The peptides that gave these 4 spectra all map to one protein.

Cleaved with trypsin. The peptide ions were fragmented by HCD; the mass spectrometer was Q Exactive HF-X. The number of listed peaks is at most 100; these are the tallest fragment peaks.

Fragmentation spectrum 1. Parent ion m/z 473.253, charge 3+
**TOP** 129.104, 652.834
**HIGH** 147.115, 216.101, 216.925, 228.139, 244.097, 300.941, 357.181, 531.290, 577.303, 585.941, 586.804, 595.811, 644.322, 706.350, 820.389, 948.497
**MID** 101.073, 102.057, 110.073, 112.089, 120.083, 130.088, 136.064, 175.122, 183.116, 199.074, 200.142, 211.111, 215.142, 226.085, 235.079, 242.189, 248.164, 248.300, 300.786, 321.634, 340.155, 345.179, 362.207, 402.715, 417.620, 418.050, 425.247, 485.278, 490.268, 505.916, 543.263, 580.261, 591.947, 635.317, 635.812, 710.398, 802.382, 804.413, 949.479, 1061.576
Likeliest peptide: INELKNESQNTK (confidence 0.99)
Peak assignments: 101.073 immonium Q, 102.057 immonium E, 129.104 y_1-H2O, 130.088 y_1-NH3, 147.115 y_1, 200.142 a_2, 211.111 b_2-NH3, 216.101 SQ internal, 226.085 NE-H2O internal, 228.139 b_2, 242.189 LK internal, 244.097 NE internal, 248.164 y_2, 340.155 b_3-NH3, 345.179 y_3-NH3, 357.181 b_3, 362.207 y_3, 485.278 NELK internal, 490.268 y_4, 531.290 y_9++, 577.303 y_5, 586.804 y_10-H2O++, 595.811 y_10++, 644.322 y_11-NH3++, 652.834 y_11++, 706.350 y_6, 802.382 y_7-H2O, 820.389 y_7, 948.497 y_8, 1061.576 y_9

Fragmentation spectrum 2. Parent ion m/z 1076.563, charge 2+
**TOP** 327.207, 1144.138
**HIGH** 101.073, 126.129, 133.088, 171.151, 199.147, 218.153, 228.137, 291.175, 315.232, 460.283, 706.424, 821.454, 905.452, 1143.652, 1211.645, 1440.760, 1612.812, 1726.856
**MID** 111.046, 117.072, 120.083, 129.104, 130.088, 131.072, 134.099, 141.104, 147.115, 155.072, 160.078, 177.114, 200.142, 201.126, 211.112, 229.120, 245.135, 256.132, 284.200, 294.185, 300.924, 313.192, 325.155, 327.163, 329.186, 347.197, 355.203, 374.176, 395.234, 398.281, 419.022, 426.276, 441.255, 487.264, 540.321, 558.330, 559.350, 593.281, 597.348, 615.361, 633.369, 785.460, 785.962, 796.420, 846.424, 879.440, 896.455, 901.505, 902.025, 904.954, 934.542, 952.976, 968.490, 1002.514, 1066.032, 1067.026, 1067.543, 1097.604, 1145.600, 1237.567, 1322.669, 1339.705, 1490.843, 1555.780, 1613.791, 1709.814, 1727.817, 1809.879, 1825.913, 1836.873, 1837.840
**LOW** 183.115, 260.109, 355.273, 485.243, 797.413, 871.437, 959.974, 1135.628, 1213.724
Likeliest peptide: VVQVNGDTQNYIDFVLEAK (confidence 0.99)
Peak assignments: 101.073 immonium Q, 120.083 immonium F, 129.104 y_1-H2O, 130.088 y_1-NH3, 147.115 y_1, 171.151 a_2, 199.147 b_2, 200.142 y_2-H2O, 201.126 y_2-NH3, 218.153 y_2, 327.207 b_3, 329.186 y_3-H2O, 347.197 y_3, 398.281 a_4, 426.276 b_4, 460.283 y_4, 540.321 b_5, 559.350 y_5, 597.348 b_6, 706.424 y_6, 821.454 y_7, 904.954 y_16-NH3++, 934.542 y_8, 968.490 y_17-H2O++, 1097.604 y_9, 1211.645 y_10, 1322.669 y_11-NH3, 1339.705 y_11, 1440.760 y_12, 1555.780 y_13, 1612.812 y_14, 1709.814 y_15-NH3, 1726.856 y_15, 1825.913 y_16

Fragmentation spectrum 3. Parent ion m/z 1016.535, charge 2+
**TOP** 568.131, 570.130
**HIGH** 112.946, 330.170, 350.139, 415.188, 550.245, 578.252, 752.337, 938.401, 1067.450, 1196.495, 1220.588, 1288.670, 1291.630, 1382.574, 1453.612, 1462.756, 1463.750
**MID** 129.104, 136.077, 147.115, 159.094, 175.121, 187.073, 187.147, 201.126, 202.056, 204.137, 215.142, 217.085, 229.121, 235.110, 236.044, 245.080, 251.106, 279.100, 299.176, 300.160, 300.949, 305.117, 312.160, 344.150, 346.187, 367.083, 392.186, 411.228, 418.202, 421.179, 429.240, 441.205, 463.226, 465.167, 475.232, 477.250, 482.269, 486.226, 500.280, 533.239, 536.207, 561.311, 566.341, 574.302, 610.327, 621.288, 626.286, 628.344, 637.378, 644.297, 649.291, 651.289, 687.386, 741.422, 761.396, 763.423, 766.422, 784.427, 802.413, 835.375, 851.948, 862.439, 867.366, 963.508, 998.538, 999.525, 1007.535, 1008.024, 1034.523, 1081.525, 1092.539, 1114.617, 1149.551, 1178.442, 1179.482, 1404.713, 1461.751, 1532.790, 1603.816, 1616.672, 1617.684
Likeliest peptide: ESIVAQIAADTATAEGDKNK (confidence 0.90)
Peak assignments: 129.104 y_1-H2O, 147.115 y_1, 217.085 b_2, 312.160 b_3-H2O, 330.170 b_3, 411.228 b_4-H2O, 429.240 b_4, 482.269 b_5-H2O, 500.280 b_5, 561.311 y_5, 610.327 b_6-H2O, 628.344 b_6, 741.422 b_7, 761.396 y_7, 802.413 y_16++, 851.948 y_17++, 862.439 y_8, 998.538 b_10, 1008.024 parent-NH3++, 1034.523 y_10, 1149.551 y_11, 1220.588 y_12, 1291.630 y_13, 1404.713 y_14, 1532.790 y_15, 1603.816 y_16

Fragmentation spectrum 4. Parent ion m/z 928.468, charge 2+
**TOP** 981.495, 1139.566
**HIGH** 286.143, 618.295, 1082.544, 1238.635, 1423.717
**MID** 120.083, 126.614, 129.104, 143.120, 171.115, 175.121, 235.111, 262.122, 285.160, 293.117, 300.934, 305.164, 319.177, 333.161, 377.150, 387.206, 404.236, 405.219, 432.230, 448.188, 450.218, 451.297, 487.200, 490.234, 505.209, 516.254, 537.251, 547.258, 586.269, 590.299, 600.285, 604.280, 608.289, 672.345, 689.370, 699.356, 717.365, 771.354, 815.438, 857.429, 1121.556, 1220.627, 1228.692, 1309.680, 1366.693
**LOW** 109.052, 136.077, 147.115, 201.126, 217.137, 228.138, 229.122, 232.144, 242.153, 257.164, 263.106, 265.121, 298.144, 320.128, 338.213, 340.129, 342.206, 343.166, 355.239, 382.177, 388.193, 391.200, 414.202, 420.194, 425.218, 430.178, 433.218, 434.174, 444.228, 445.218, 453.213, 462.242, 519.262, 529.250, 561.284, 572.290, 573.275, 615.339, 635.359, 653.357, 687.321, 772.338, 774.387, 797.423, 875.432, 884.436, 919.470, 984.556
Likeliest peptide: GIDFGGAVGTPIYASMSGR (confidence 0.99)
Peak assignments: 120.083 immonium F, 136.077 immonium Y, 143.120 a_2, 171.115 b_2, 175.121 y_1, 201.126 ID-CO internal, 228.138 GAV internal, 229.122 ID internal, 232.144 y_2, 235.111 YA internal, 262.122 FGG internal, 263.106 DF internal, 285.160 GGAV internal, 286.143 b_3, 319.177 y_3, 320.128 DFG internal, 333.161 FGGA internal, 377.150 DFGG internal, 405.219 a_4, 433.218 b_4, 450.218 y_4, 462.242 a_5, 490.234 b_5, 519.262 a_6, 529.250 b_6-H2O, 537.251 y_5, 547.258 b_6, 561.284 y_11-H2O++, 590.299 a_7, 600.285 b_7-H2O, 608.289 y_6, 618.295 b_7, 689.370 a_8, 699.356 b_8-H2O, 717.365 b_8, 771.354 y_7, 774.387 b_9, 857.429 b_10-H2O, 875.432 b_10, 884.436 y_8, 981.495 y_9, 1082.544 y_10, 1121.556 y_11-H2O, 1139.566 y_11, 1220.627 y_12-H2O, 1238.635 y_12, 1309.680 y_13, 1366.693 y_14, 1423.717 y_15

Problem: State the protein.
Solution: Peptidoglycan DD-metalloendopeptidase family protein (RAK27_03145, A0AAW9JQR9, Carnobacterium maltaromaticum).

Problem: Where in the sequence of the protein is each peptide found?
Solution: INELKNESQNTK (41-52), VVQVNGDTQNYIDFVLEAK (110-128), ESIVAQIAADTATAEGDKNK (197-216), GIDFGGAVGTPIYASMSGR (316-334).

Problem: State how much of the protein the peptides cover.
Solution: 70 of 422 amino acid residues (17%).